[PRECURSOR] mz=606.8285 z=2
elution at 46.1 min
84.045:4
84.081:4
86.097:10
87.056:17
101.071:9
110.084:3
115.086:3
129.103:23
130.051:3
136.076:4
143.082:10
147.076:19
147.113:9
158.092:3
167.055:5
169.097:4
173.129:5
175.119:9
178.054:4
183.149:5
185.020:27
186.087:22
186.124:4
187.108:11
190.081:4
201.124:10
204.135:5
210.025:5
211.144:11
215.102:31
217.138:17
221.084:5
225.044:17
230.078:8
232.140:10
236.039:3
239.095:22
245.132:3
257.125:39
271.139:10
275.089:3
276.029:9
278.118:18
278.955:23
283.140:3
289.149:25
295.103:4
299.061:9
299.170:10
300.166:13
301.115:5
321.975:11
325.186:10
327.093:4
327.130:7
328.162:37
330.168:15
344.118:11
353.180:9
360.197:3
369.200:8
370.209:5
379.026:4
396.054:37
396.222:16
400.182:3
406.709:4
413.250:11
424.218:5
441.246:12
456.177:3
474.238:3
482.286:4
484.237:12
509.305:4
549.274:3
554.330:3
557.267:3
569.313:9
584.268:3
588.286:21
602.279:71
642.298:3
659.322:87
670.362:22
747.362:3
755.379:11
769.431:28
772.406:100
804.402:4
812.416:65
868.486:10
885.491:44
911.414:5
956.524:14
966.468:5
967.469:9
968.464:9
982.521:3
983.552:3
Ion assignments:
y1: 175.119
y2: 232.140
y3: 360.197
y4: 474.238
y5: 588.286
y6: 659.322
y6++: 330.168
y7: 772.406
y8: 885.491
y9: 956.524
b2: 143.082
b3: 257.125
b4: 328.162
b5: 441.246
b6: 554.330
y1-NH3: 158.092
y6-NH3: 642.298
y7-NH3: 755.379
b5-NH3: 424.218
a2: 115.086
a4: 300.166
a5: 413.250
internal-NAL: 299.170
internal-ANAL: 370.209
imm Q-NH3: 84.045
imm L/I: 86.097
imm N: 87.056
imm Q: 101.071
Possible identities:
* AANALIANNQGR - 0.99
Modifications: none | Calculated monoisotopic mass: 1211.6371 Da | Share of listed intensity explained: 39% | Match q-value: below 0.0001 | Measured neutral mass: 1211.642 Da

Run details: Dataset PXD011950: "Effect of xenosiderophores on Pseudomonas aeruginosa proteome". Organism: Pseudomonas aeruginosa PAO1. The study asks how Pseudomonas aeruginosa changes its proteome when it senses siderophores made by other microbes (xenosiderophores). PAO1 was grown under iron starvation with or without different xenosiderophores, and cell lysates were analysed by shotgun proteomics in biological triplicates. Cells lysed by sonication; protein precipitated with ammonium acetate in methanol, reduced, alkylated and digested with trypsin; nanoLC-MS/MS on an EASY-nLC 1000 with a Q Exactive Plus, label-free shotgun proteomics. Recorded for this sample: strain: PAO1; material: cell lysate; medium: iron-starvation medium. Protein cleavage by trypsin.